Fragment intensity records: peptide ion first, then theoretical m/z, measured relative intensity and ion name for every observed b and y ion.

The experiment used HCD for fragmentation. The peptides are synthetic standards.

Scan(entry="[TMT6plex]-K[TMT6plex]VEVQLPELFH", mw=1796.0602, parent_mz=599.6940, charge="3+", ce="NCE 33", mz_array=np.array([156.08, 294.22, 303.15, 343.75, 408.27, 416.23, 457.81, 521.84, 578.38, 587.43, 626.91, 642.32, 691.43, 747.97, 815.54, 821.50, 914.61, 1042.67, 1155.75]), intensity_array=np.array([98, 2, 26, 3, 12, 6, 7, 48, 88, 1, 5, 6, 100, 35, 2, 10, 2, 6, 9]), ann=["y1", "b1(2+)", "y2", "b2(2+)", "b3(2+)", "y3", "b4(2+)", "b5(2+)", "b6(2+)", "b1", "b7(2+)", "y5", "b8(2+)", "b9(2+)", "b3", "b10(2+)", "b4", "b5", "b6"])

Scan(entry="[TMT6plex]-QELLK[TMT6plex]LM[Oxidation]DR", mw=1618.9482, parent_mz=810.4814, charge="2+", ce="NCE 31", mz_array=np.array([175.12, 290.15, 358.23, 437.18, 454.27, 487.27, 535.85, 550.27, 567.35, 592.39, 600.36, 631.87, 665.91, 713.44, 723.43, 907.52, 1020.61, 1070.70, 1133.69, 1183.78, 1262.73, 1330.82, 1445.84]), intensity_array=np.array([100, 6, 20, 3, 2, 22, 4, 6, 7, 3, 11, 2, 2, 10, 41, 6, 6, 14, 9, 6, 9, 2, 41]), ann=["y1", "y2", "b1", "y3", "y5(2+)", "b2", "b5(2+)", "y4", "y7(2+)", "b6(2+)", "b3", "y8(2+)", "b7(2+)", "b4", "b8(2+)", "y5", "y6", "b5", "y7", "b6", "y8", "b7", "b8"])

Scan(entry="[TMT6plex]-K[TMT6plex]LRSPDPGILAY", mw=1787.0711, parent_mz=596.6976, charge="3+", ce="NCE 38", mz_array=np.array([182.08, 253.12, 428.81, 472.33, 578.37, 626.89, 655.40, 711.95, 768.49, 804.01, 1155.72, 1309.80]), intensity_array=np.array([26, 12, 1, 1, 100, 2, 66, 42, 11, 2, 2, 1]), ann=["y1", "y2", "b3(2+)", "b4(2+)", "b6(2+)", "b7(2+)", "b8(2+)", "b9(2+)", "b10(2+)", "b11(2+)", "b6", "b8"])

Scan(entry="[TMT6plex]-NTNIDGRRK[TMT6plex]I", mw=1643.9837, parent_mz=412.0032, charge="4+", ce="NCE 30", mz_array=np.array([286.87, 323.23, 325.21, 344.21, 362.90, 386.22, 400.92, 429.80, 445.26, 487.31, 489.36, 505.30, 543.85, 559.30, 672.39, 787.41]), intensity_array=np.array([100, 1, 2, 11, 2, 2, 1, 6, 15, 5, 3, 1, 2, 18, 3, 22]), ann=["y5(3+)", "y3(2+)", "y6(3+)", "b1", "y7(3+)", "b8(3+)", "y8(3+)", "y5(2+)", "b2", "y6(2+)", "y2", "b9(3+)", "y7(2+)", "b3", "b4", "b5"])

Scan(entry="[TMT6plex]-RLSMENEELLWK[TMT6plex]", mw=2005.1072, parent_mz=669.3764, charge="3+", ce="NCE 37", mz_array=np.array([193.64, 281.68, 293.70, 338.22, 359.22, 376.28, 386.27, 423.74, 480.76, 545.28, 562.36, 586.39, 609.80, 666.34, 675.44, 717.43, 722.89, 788.52, 846.47, 917.57, 960.51, 1046.61, 1089.56, 1160.65, 1218.60, 1331.68, 1444.77]), intensity_array=np.array([1, 2, 1, 1, 1, 55, 3, 12, 14, 36, 89, 1, 100, 36, 42, 3, 9, 17, 6, 7, 5, 2, 7, 1, 21, 7, 4]), ann=["b1(2+)", "y2(2+)", "b3(2+)", "y3(2+)", "b4(2+)", "y1", "b1", "b5(2+)", "b6(2+)", "b7(2+)", "y2", "b3", "b8(2+)", "b9(2+)", "y3", "b4", "b10(2+)", "y4", "b5", "y5", "b6", "y6", "b7", "y7", "b8", "b9", "b10"])

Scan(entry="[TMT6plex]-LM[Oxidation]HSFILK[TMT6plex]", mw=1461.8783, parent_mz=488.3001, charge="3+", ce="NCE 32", mz_array=np.array([314.18, 343.25, 357.69, 376.28, 431.23, 487.77, 489.36, 490.29, 602.44, 627.35, 714.38, 749.51, 836.54, 861.45]), intensity_array=np.array([34, 5, 56, 51, 18, 6, 100, 16, 40, 8, 3, 21, 6, 2]), ann=["b3(2+)", "b1", "b4(2+)", "y1", "b5(2+)", "b6(2+)", "y2", "b2", "y3", "b3", "b4", "y4", "y5", "b5"])

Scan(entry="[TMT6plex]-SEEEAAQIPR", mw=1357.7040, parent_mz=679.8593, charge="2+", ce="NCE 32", mz_array=np.array([175.12, 272.17, 317.20, 385.26, 446.24, 513.31, 575.29, 584.35, 655.39, 704.33, 775.37, 784.43, 846.40, 913.47, 974.46, 1042.52, 1087.55]), intensity_array=np.array([18, 47, 20, 10, 25, 7, 26, 11, 43, 46, 42, 27, 43, 30, 100, 23, 53]), ann=["y1", "y2", "b1", "y3", "b2", "y4", "b3", "y5", "y6", "b4", "b5", "y7", "b6", "y8", "b7", "y9", "b8"])

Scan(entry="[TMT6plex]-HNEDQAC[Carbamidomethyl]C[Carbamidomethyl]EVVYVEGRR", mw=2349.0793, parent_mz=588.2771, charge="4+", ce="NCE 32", mz_array=np.array([175.12, 184.12, 194.62, 241.14, 305.66, 308.68, 331.22, 363.17, 367.23, 388.24, 390.21, 427.20, 439.75, 462.72, 481.27, 489.28, 517.28, 542.74, 553.80, 610.31, 616.35, 633.82, 713.83, 725.34, 749.35, 779.42, 813.38, 853.40, 870.89, 878.48, 924.44, 977.55, 1106.60]), intensity_array=np.array([57, 15, 7, 66, 55, 4, 3, 89, 100, 22, 14, 41, 24, 13, 40, 34, 11, 3, 32, 22, 13, 66, 69, 88, 54, 23, 17, 23, 8, 13, 11, 4, 3]), ann=["y1", "b1(2+)", "y3(2+)", "b2(2+)", "b3(2+)", "y5(2+)", "y2", "b4(2+)", "b1", "y3", "y6(2+)", "b5(2+)", "y7(2+)", "b6(2+)", "b2", "y8(2+)", "y4", "b7(2+)", "y9(2+)", "b3", "y5", "y10(2+)", "y11(2+)", "b4", "y12(2+)", "y6", "y13(2+)", "b5", "y14(2+)", "y7", "b6", "y8", "y9"])

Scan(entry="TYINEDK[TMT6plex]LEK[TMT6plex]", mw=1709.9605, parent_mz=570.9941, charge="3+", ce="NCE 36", mz_array=np.array([265.12, 376.28, 378.20, 488.33, 505.32, 545.85, 610.37, 618.40, 667.39, 723.93, 805.46]), intensity_array=np.array([39, 28, 2, 43, 27, 31, 31, 20, 100, 74, 3]), ann=["b2", "y1", "b3", "y4(2+)", "y2", "y5(2+)", "y6(2+)", "y3", "y7(2+)", "y8(2+)", "y9(2+)"])

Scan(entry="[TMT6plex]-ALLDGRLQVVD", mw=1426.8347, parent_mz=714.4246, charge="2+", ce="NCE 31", mz_array=np.array([233.11, 301.21, 332.18, 414.29, 428.27, 484.81, 527.38, 548.84, 598.37, 642.40, 647.91, 699.42, 786.45, 901.47, 1014.56, 1127.64, 1195.74]), intensity_array=np.array([6, 21, 2, 18, 12, 3, 13, 23, 53, 90, 100, 3, 95, 15, 17, 22, 3]), ann=["y2", "b1", "y3", "b2", "b6(2+)", "b7(2+)", "b3", "b8(2+)", "b9(2+)", "b4", "b10(2+)", "b5", "y7", "y8", "y9", "y10", "b9"])

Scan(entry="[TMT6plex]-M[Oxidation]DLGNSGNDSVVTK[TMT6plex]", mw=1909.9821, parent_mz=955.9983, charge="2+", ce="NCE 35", mz_array=np.array([376.28, 377.21, 477.32, 492.23, 576.39, 605.32, 662.34, 675.46, 762.49, 776.38, 863.41, 877.52, 991.56, 1034.48, 1048.58, 1135.62, 1149.50, 1236.54, 1249.66, 1306.68, 1335.60, 1419.76, 1434.67, 1534.79]), intensity_array=np.array([68, 16, 100, 36, 66, 17, 7, 15, 95, 14, 8, 15, 10, 5, 25, 18, 23, 8, 9, 26, 11, 29, 5, 9]), ann=["y1", "b1", "y2", "b2", "y3", "b3", "b4", "y4", "y5", "b5", "b6", "y6", "y7", "b8", "y8", "y9", "b9", "b10", "y10", "y11", "b11", "y12", "b12", "y13"])

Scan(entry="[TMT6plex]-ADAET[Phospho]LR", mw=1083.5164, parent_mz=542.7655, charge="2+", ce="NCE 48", mz_array=np.array([175.12, 288.20, 301.21, 416.23, 487.27, 616.31]), intensity_array=np.array([100, 29, 14, 72, 36, 26]), ann=["y1", "y2", "b1", "b2", "b3", "b4"])

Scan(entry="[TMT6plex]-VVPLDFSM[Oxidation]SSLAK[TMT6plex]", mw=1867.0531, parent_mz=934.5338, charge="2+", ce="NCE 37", mz_array=np.array([329.24, 376.28, 428.31, 447.31, 525.36, 560.40, 638.44, 647.43, 734.46, 753.47, 881.50, 900.54, 968.53, 987.57, 1115.60, 1440.76]), intensity_array=np.array([100, 26, 81, 19, 2, 9, 4, 12, 10, 20, 1, 3, 1, 2, 2, 3]), ann=["b1", "y1", "b2", "y2", "b3", "y3", "b4", "y4", "y5", "b5", "y6", "b6", "y7", "b7", "y8", "y11"])

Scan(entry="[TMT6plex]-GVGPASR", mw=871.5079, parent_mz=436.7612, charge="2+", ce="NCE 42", mz_array=np.array([175.12, 262.15, 287.19, 386.26, 430.24, 443.28, 487.26, 611.37]), intensity_array=np.array([100, 8, 23, 21, 8, 94, 12, 19]), ann=["y1", "y2", "b1", "b2", "y4", "b3", "y5", "b5"])